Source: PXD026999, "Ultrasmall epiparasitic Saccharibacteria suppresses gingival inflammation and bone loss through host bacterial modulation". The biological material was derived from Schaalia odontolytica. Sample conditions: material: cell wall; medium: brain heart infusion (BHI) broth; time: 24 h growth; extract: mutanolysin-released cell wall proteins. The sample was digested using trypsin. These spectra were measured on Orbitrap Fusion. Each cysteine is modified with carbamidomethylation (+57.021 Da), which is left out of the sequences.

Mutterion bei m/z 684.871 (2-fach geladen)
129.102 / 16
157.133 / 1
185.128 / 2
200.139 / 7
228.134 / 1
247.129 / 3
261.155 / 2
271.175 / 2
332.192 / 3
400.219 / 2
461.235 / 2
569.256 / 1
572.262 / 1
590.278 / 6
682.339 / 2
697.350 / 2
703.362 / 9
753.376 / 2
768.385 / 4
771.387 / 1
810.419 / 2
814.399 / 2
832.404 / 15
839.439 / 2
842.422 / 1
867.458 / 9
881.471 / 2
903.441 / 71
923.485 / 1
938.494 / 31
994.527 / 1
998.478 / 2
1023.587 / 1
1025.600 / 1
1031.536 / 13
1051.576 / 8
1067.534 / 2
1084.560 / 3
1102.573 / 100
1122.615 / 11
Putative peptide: AGLKPGEDVALALD - likely
Precursor neutral mass: 1367.727 Da
Assigned peaks:
ion	m/z
y2	247.129
b10-NH3^2	461.235
b8	768.385
b9	867.458
b10	938.494
a11	1023.587
b11	1051.576
b12	1122.615